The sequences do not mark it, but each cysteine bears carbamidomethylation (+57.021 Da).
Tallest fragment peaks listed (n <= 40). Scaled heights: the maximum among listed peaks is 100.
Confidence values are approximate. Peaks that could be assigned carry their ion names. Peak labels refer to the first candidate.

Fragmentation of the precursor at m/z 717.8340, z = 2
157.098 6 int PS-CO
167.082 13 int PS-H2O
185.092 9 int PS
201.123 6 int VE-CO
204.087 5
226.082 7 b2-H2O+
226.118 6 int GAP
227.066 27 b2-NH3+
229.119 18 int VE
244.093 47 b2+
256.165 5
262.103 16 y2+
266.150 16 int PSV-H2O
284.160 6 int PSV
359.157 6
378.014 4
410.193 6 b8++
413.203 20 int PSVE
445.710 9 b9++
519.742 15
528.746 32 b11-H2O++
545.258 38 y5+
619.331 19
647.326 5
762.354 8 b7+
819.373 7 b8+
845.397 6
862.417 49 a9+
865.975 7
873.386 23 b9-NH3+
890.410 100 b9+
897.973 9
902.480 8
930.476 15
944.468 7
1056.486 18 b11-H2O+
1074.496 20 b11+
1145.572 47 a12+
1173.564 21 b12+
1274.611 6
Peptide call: QDFRGSAGAPSVEN - fairly confident, 90%
Elemental formula: C59H91N19O23 | Theoretical neutral mass: 1433.6535 Da | Precursor mass error: -0.1 ppm | Intensity explained: 83% | Bonds covered: 6 of 13 | Source protein: Protein phosphatase 1A (Ppm1a, P49443) | Measured neutral mass: 1433.653 Da

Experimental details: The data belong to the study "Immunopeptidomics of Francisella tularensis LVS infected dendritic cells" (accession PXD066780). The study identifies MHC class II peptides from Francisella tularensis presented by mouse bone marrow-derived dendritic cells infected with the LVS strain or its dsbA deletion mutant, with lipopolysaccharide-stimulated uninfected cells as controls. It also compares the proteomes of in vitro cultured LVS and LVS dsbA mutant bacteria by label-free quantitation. Digestion: none; peptides measured without protease treatment. The experiment used Q Exactive as its mass spectrometer.